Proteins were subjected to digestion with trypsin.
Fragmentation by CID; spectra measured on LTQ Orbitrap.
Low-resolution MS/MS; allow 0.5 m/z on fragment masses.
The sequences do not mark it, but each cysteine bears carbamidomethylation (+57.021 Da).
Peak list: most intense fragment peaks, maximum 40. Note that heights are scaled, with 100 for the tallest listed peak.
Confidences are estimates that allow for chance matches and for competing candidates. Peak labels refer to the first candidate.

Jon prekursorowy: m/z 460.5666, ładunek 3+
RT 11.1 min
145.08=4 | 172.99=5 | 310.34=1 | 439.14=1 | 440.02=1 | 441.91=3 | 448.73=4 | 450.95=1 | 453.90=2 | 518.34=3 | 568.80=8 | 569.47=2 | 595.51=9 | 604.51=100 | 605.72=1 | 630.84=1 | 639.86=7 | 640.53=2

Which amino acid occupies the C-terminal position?
Lysine, symbol K.

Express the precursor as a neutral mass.
(m/z − 1.00728) × 3 = 1378.678 Da.

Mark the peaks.
518.34 [y9²⁺], 568.80 [y10²⁺], 604.51 [y11²⁺], 639.86 [y12²⁺], 172.99 [b2], 595.51 [y11-H2O²⁺], 145.08 [a2]

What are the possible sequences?
TAATEATDACIKK
Chance of being right: 99%
Alternative assignments: nothing close

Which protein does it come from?
Hydroxylamine reductase (hcp_1, A0A1F2PKQ6, Acetobacterium wieringae), residues 51 to 63 (shared; other genes: 1).

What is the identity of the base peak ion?
m/z 604.51 is labelled y11²⁺, which refers to the last 11 residues (ATEATDACIKK), charge 2+.